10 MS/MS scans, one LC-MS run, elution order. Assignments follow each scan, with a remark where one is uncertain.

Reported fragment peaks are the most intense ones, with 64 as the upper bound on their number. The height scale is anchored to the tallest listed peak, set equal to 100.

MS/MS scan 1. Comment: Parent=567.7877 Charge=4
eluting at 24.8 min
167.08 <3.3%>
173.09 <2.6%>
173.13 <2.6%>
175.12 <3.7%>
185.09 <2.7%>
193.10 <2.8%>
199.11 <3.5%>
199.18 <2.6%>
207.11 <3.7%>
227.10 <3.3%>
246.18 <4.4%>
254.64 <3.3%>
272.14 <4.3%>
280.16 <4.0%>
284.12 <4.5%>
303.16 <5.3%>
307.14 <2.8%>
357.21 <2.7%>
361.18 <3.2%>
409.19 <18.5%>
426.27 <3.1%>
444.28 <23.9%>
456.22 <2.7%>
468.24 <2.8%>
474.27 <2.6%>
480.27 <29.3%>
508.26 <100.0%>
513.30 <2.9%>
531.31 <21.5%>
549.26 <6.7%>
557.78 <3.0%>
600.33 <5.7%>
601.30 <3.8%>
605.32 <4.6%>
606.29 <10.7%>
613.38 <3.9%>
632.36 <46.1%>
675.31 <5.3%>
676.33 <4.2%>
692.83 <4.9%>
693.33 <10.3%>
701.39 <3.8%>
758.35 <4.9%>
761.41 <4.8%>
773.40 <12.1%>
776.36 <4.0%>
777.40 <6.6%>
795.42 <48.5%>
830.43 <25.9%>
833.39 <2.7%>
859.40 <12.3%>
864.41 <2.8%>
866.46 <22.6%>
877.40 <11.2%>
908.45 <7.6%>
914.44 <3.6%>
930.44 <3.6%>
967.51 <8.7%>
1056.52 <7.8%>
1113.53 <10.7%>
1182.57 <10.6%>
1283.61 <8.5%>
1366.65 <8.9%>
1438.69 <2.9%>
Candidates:
1. RDHVPPAGPEGSTTAYTSPTVK (99%)
Modified residues: none
Theoretical neutral mass: 2267.1182 Da
Species: Sordaria macrospora
Stretches of unproven order: R1-D2, P6-A7, P9-E10, G11-T13, P19-T20, V21-K22
Annotation: b4 508.26 | y7 795.42 | y6 632.36 | a4 480.27 | b8 830.43 | y4 444.28 | y8 866.46 | y5 531.31 | b3 409.19 | b7 773.40 | b12-H2O 1182.57 | b14-NH3++ 693.33 | y9 967.51 | b13-H2O 1283.61 | b10 1056.52 | internal PPAGPE 549.26 | b5++ 303.16 | b14-H2O++ 692.83 | b5 605.32 | internal GPE 284.12 | y2 246.18 | b2 272.14 | internal PT 199.11 | internal SP-H2O 167.08 | internal PE 227.10 | b4++ 254.64 | y4-H2O 426.27 | y5-H2O 513.30 | internal SP 185.09 | internal TA 173.09

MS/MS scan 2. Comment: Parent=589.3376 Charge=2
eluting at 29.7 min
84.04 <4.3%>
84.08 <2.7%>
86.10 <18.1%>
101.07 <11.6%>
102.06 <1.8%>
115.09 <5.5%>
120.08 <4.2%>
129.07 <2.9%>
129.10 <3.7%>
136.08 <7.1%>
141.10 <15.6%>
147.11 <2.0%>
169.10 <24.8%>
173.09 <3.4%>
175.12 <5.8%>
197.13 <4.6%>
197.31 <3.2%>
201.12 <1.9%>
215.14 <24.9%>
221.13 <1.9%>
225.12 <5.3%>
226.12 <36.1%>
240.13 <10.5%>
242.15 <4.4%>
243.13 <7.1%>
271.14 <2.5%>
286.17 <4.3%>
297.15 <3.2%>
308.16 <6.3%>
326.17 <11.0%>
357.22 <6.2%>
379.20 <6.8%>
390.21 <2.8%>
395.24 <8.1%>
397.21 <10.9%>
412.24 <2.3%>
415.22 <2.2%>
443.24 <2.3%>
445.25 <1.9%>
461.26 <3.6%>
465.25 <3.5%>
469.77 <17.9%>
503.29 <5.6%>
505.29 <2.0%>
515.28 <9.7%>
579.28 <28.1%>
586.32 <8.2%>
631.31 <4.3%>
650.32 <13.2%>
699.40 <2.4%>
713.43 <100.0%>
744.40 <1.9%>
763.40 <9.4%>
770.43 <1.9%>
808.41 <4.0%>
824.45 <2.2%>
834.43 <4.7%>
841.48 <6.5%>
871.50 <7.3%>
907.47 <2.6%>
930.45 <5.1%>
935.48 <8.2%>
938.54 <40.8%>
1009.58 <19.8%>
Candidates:
1. APAPQPILTNR (99%)
Modified residues: none
Theoretical neutral mass: 1176.6615 Da
Species: Sordaria macrospora
Stretches of unproven order: A1-P2, P6-I7, T9-N10
Annotation: y6 713.43 | y8 938.54 | internal PQ 226.12 | internal LT 215.14 | b2 169.10 | y9 1009.58 | imm L/I 86.10 | y8++ 469.77 | a2 141.10 | imm Q 101.07 | b3 240.13 | b9-H2O 871.50 | y7 841.48 | y6++ 357.22 | y1 175.12 | y4 503.29 | internal LT-H2O 197.13 | imm Q-NH3 84.04 | y8-NH3++ 461.26 | b5 465.25 | internal APQ 297.15 | y3 390.21 | y7-H2O++ 412.24 | y7-NH3 824.45 | y9++ 505.29

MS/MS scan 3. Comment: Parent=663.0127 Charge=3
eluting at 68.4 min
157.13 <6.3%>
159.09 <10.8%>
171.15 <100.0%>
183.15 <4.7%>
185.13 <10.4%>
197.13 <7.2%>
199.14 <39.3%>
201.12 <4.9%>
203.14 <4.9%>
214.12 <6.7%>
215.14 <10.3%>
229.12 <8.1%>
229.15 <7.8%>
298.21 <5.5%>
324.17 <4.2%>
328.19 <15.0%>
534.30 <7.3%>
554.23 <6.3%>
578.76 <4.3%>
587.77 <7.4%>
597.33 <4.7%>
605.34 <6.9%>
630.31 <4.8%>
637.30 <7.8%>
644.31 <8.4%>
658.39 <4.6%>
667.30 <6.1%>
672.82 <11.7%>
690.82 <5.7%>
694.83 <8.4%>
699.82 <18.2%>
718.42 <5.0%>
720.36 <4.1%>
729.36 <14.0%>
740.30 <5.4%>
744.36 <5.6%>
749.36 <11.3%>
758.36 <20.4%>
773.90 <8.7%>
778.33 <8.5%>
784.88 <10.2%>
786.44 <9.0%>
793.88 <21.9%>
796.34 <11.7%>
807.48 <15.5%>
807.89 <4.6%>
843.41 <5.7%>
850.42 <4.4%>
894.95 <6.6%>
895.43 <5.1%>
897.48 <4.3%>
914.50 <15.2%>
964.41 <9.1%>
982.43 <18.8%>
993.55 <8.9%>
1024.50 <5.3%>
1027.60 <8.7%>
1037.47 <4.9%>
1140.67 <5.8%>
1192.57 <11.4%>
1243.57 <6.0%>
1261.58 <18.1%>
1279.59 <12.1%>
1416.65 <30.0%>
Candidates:
1. VVEIADTHEWPISHVALA (90%)
Modified residues: none
Theoretical neutral mass: 1986.0211 Da
Species: Sordaria macrospora
Stretches of unproven order: I4-E9, P11-I12, S13-H14, V15-A16, L17-A18
Annotation: a2 171.15 | b2 199.14 | y8 807.48 | b3 328.19 | y13-H2O++ 729.36 | imm W 159.09 | y2-H2O 185.13 | y9 993.55 | internal PISHV 534.30 | internal PISHVA 605.34 | y16++ 894.95 | y2 203.14 | y6 597.33 | b14++ 807.89 | internal SHV 324.17

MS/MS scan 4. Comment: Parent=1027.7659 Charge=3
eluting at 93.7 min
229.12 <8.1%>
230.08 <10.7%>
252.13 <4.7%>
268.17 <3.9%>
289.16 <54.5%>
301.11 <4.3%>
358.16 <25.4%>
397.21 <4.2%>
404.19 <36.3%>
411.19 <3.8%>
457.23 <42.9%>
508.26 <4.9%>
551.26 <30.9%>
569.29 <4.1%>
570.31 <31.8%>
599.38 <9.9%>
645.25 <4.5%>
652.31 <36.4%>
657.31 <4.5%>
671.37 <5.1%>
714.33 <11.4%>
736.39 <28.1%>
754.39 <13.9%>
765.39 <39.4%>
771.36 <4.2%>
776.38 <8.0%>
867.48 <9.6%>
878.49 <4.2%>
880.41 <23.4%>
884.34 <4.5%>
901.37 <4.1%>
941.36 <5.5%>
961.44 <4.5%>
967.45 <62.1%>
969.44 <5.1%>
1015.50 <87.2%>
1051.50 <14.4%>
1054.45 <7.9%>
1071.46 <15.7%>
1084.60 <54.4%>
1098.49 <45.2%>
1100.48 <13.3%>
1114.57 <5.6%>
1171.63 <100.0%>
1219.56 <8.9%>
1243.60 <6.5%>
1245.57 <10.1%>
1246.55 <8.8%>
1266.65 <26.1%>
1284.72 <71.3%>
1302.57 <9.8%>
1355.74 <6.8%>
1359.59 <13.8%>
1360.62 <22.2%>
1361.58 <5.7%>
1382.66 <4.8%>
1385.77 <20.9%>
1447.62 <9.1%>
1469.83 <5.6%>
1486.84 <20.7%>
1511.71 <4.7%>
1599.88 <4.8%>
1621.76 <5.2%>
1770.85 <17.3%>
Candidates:
1. DGGAENTQQGIFMDNGSGGFMSDLTFN[Deamidated]GGR (99%)
Modified residues: deamidation on N27
Theoretical neutral mass: 3080.2876 Da
Species: Sordaria macrospora
Stretches of unproven order: D1-G3, E5-T7, G10-I11, F12-S17, G28-R30
Annotation: y9 967.45 | y3 289.16 | y10 1098.49 | y7 765.39 | y6 652.31 | y4 404.19 | y5 551.26 | y8 880.41 | b11 1071.46 | y13 1359.59 | b3 230.08 | y11 1245.57 | y12 1302.57 | b11-NH3 1054.45 | b10-NH3 941.36 | b9-NH3 884.34 | b7 645.25 | b4 301.11 | b9 901.37

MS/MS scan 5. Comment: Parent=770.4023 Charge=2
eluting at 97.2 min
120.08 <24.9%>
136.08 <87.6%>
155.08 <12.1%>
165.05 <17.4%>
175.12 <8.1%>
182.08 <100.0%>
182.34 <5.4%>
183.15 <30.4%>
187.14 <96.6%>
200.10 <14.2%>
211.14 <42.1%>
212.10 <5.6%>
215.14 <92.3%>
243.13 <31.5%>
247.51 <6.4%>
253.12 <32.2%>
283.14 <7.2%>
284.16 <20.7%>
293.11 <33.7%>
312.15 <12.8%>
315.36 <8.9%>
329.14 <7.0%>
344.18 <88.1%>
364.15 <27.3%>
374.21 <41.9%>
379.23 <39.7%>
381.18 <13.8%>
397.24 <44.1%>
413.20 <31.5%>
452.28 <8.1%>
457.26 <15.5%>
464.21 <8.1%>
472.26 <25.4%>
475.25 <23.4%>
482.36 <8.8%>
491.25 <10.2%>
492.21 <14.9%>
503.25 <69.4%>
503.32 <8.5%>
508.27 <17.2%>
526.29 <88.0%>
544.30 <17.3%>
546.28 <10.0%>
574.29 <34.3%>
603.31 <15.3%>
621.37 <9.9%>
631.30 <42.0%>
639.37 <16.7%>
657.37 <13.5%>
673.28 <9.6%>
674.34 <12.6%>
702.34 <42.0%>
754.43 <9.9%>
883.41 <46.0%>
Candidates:
1. TLEISIPIYEAGAY (99%)
Modified residues: none
Theoretical neutral mass: 1538.7868 Da
Species: Sordaria macrospora
Stretches of unproven order: T1-L2, Y9-E10, A11-G12
Annotation: y1 182.08 | a2 187.14 | b2 215.14 | b3 344.18 | b5-H2O 526.29 | imm Y 136.08 | internal PIYE 503.25 | y8 883.41 | internal IP 211.14 | internal PIYEAG 631.30 | internal PIY 374.21 | internal PIYEA 574.29 | internal YE 293.11 | y2 253.12 | internal LE 243.13 | internal IP-CO 183.15 | internal YEA 364.15 | b5 544.30 | b6-H2O 639.37 | b4 457.26 | y5-H2O 492.21 | internal AGA 200.10 | y4 381.18 | b6 657.37 | b7 754.43 | y6 673.28 | internal EAGA 329.14

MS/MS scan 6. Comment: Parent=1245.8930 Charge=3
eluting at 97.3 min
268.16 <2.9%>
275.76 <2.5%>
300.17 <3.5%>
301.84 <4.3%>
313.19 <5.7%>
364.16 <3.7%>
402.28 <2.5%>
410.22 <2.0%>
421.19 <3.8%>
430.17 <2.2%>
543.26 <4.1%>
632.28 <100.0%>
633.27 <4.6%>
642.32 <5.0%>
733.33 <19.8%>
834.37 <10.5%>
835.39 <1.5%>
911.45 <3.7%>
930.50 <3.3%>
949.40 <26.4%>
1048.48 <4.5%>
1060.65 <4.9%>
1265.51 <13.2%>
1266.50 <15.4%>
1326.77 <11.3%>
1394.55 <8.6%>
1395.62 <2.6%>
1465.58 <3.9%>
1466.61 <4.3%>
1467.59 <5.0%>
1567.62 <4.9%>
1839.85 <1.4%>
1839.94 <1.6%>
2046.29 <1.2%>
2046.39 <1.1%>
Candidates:
1. LWDQVSSIAPVAGSWC[Carbamidomethyl]TYFTAEGC[Carbamidomethyl]VDTTPNGC[Carbamidomethyl]GK as its M+1 isotope (90%)
Modified residues: carbamidomethylation on C16, carbamidomethylation on C24 and carbamidomethylation on C32
Theoretical neutral mass: 3733.6487 Da
Species: Sordaria macrospora
Stretches of unproven order: L1-W2, D3-Q4, S6-T20, G23-C24, P29-N30, C32-K34
Annotation: y6 632.28 | y9 949.40 | y7 733.33 | y12 1265.51 | y8 834.37 | y13 1394.55 | b5 642.32 | y12++ 633.27 | y10 1048.48 | b4 543.26 | y14 1465.58 | y4 421.19 | y3 364.16 | b8-H2O 911.45 | b2 300.17 | internal APV 268.16 | internal WDQ 430.17

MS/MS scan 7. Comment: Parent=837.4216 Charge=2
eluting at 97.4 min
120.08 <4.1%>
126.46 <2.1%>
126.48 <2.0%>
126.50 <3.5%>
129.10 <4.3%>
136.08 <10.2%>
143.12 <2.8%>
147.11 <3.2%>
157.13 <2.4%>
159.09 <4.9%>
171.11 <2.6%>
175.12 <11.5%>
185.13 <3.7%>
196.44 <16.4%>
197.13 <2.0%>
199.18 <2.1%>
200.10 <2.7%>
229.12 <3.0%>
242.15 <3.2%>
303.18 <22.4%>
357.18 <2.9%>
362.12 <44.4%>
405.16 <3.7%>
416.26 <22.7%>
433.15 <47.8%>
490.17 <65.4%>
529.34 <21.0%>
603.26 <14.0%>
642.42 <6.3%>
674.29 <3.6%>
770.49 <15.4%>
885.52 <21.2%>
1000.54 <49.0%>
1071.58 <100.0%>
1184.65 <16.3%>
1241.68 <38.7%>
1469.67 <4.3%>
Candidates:
1. C[Pyro-carbamidomethyl]FAAGLADDQILIQR (70%)
2. anything else (30%)
Annotation: y9 1071.58 | b5 490.17 | y8 1000.54 | b4 433.15 | b3 362.12 | y11 1241.68 | y3 416.26 | y2 303.18 | y7 885.52 | y4 529.34 | y10 1184.65 | y6 770.49 | b6 603.26 | y1 175.12 | y5 642.42 | imm F 120.08 | internal LA 185.13 | b7 674.29 | internal QI 242.15 | internal DQI 357.18 | internal GL-CO 143.12 | internal AAG 200.10 | internal GL 171.11 | internal LA-CO 157.13

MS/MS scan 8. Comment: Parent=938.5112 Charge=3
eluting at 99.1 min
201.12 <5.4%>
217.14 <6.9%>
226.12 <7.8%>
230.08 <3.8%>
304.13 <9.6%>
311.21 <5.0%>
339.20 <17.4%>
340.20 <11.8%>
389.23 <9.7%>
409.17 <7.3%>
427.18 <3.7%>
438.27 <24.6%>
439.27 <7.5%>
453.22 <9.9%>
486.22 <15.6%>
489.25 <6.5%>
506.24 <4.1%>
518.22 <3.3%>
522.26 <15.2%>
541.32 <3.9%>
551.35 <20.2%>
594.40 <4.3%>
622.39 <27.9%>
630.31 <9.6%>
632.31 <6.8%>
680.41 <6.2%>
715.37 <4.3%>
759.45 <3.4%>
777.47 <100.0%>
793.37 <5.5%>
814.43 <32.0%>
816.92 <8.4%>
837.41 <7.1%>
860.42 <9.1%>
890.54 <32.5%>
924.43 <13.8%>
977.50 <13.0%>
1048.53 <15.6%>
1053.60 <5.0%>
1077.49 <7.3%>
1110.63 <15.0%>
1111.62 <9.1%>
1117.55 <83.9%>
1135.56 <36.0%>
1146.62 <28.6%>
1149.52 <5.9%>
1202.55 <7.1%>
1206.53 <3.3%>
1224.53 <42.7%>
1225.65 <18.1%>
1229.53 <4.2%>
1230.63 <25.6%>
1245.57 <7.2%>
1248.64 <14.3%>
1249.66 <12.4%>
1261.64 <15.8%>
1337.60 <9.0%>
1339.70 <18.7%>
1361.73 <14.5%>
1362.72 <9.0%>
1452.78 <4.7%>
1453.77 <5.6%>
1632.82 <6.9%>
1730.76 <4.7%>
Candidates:
1. AITKGEDVYASLLLNDGYLPGALVLAH (99%)
Modified residues: none
Theoretical neutral mass: 2812.5011 Da
Species: Sordaria macrospora
Stretches of unproven order: A1-D7, G21-L23, L25-H27
Annotation: y8 777.47 | b11-H2O 1117.55 | b11 1135.56 | y9 890.54 | b8 814.43 | b12-H2O 1230.63 | internal PGALV 438.27 | internal PGALVL 551.35 | y13 1339.70 | y12 1225.65 | internal LPGA 339.20 | b10 1048.53 | y11 1110.63 | b13 1361.73 | b12 1248.64 | b9 977.50 | y3 340.20 | y8++ 389.23 | y26-H2O++ 1362.72 | internal PGA 226.12 | y4 439.27 | b9++ 489.25 | y7 680.41 | internal SL 201.12 | y10 1053.60 | y14 1452.78 | b7 715.37 | internal ND 230.08

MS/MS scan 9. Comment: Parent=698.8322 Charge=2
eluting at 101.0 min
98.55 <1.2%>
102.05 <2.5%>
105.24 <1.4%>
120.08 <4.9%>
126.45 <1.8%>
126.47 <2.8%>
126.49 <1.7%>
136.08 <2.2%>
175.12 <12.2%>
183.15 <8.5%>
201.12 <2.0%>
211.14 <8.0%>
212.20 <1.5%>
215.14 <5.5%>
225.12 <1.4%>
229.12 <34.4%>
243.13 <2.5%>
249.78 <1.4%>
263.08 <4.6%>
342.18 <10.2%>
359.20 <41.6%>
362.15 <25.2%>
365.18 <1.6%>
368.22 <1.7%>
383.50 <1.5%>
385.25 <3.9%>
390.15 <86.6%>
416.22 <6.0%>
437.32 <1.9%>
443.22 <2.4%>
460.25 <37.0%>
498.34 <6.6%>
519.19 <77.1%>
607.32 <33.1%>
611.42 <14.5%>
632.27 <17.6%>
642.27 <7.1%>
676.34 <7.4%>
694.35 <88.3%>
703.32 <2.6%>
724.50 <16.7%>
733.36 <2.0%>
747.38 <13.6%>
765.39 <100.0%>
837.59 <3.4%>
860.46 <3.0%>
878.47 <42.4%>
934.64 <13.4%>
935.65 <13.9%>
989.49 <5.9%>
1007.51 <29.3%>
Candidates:
1. C[Pyro-carbamidomethyl]FVELASFTPSR (70%)
2. anything else (30%)
Annotation: y7 765.39 | y6 694.35 | b3 390.15 | b4 519.19 | y8 878.47 | y3 359.20 | y4 460.25 | internal VE 229.12 | y5 607.32 | y9 1007.51 | a3 362.15 | b5 632.27 | y7-H2O 747.38 | y1 175.12 | y3-NH3 342.18 | y6-H2O 676.34 | internal EL-CO 215.14 | imm F 120.08 | a2 263.08 | y8-H2O 860.46 | b6 703.32 | imm E 102.05 | internal EL 243.13 | y4-NH3 443.22 | internal VE-CO 201.12 | internal EL-H2O 225.12

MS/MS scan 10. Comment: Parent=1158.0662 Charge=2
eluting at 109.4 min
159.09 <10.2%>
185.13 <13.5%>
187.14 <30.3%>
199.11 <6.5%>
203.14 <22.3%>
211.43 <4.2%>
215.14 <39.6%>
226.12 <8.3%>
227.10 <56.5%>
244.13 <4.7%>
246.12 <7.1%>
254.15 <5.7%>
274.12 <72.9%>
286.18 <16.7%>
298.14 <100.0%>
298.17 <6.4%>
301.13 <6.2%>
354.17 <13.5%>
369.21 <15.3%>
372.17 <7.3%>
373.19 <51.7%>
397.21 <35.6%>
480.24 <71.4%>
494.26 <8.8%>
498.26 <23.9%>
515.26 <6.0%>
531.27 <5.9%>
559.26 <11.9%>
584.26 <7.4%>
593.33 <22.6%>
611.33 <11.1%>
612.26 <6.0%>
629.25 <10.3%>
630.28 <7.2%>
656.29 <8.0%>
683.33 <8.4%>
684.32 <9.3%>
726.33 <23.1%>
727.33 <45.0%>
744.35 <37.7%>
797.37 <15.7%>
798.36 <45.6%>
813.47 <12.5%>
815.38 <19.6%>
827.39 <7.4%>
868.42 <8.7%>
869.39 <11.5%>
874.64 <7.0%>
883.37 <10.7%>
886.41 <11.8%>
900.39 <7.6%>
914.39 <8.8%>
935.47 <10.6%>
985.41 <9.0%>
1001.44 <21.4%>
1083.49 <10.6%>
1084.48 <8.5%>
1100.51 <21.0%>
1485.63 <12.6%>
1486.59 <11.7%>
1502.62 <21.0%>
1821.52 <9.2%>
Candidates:
1. SWVWNAAADVSEGEPEAVTLAI (90%)
Modified residues: none
Theoretical neutral mass: 2314.1117 Da
Species: Sordaria macrospora
Stretches of unproven order: S1-W2, N5-A6, S11-E14, P15-L20, A21-I22
Annotation: internal PEA 298.14 | b2 274.12 | internal EP 227.10 | b3 373.19 | b7-NH3 798.36 | b6-NH3 727.33 | internal TL 215.14 | b6 744.35 | internal PEAV 397.21 | internal TL-CO 187.14 | internal PEAVT 498.26 | b6-H2O 726.33 | y2 203.14 | b9 1001.44 | b10 1100.51 | b7 815.38 | b7-H2O 797.37 | y2-H2O 185.13 | b14-NH3 1485.63 | y8 813.47 | b4 559.26 | b8 886.41 | b8-NH3 869.39 | b10-NH3 1083.49 | imm W 159.09 | b8-H2O 868.42 | b5-NH3 656.29 | internal WNA 372.17 | a2 246.12 | internal EP-CO 199.11 | internal WN 301.13 | a4 531.27

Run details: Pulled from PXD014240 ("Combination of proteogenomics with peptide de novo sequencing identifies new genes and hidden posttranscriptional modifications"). The analysed material came from Sordaria macrospora. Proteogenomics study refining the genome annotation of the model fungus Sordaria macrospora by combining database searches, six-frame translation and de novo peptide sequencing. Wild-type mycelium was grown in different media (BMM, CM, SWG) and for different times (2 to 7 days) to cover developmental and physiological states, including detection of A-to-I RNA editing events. Experimental condition: strain: R19027 (wild type); genotype: wild type; genome: PRJNA391581; material: mycelium; time: 7 days; medium: BMM liquid medium; method: trypsin digestion, pH 8. The proteins underwent trypsin digestion.